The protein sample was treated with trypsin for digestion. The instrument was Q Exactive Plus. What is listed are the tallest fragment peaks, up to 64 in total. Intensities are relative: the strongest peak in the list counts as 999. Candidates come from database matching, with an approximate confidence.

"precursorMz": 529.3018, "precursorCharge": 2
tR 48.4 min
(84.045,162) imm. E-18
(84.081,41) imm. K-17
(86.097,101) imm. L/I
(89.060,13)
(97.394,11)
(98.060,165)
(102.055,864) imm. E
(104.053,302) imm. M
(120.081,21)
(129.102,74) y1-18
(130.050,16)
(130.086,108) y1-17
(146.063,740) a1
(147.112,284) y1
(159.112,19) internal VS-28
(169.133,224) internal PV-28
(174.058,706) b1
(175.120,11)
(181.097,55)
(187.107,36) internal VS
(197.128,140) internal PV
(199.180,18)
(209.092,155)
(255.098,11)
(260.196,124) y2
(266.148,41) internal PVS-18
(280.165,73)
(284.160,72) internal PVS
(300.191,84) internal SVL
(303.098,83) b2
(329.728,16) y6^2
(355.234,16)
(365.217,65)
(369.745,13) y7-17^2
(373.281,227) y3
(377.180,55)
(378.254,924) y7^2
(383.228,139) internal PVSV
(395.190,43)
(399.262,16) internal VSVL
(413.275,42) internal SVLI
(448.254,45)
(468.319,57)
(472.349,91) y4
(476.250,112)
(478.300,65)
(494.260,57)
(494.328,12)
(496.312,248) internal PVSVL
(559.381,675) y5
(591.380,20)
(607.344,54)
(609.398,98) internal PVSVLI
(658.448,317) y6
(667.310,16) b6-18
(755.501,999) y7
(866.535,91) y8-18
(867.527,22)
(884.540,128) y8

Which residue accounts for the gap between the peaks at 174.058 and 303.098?
The separation is 129.040, consistent with glutamate (E) at residue mass 129.043.

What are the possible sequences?
[+42.0106]-MEPVSVLIK
Certainty: 99%